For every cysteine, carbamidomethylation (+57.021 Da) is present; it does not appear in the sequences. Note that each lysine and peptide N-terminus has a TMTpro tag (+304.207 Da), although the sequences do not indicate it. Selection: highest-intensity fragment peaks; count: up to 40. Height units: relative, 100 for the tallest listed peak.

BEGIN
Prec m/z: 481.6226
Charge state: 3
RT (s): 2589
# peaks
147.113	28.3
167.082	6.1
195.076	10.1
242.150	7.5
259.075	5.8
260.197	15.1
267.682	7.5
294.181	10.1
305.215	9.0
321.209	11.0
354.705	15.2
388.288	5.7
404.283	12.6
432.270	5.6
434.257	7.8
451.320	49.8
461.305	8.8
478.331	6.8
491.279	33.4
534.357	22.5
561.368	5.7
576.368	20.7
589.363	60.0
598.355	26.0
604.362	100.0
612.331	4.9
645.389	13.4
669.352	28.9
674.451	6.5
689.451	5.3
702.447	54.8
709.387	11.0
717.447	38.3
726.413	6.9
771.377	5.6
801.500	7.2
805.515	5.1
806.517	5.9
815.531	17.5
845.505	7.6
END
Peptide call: EGLLQM[+15.9949]K
Probability: 99%
Modified residues: oxidation on M6
Error: -0.0 ppm
Explained intensity: 49%
Cleavages seen: 6 of 6
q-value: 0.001
Observed mass: 1441.846 Da
Order not fixed by the main ion series: none
Matched peaks:
m/z 242.150: int(LQ)
m/z 305.215: cleaved tag
m/z 434.257: b1+
m/z 451.320: y1+
m/z 491.279: b2+
m/z 534.357: y2-CH4SO+
m/z 576.368: a3+
m/z 598.355: y2+
m/z 604.362: b3+
m/z 689.451: a4+
m/z 709.387: y3-NH3+
m/z 717.447: b4+
m/z 726.413: y3+
m/z 845.505: b5+

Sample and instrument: This one is from Mus musculus. The sample: extract: streptavidin-enriched biotinylated proteins; fraction: fraction 8. Peptides were produced with trypsin as the protease. Fragmented by HCD.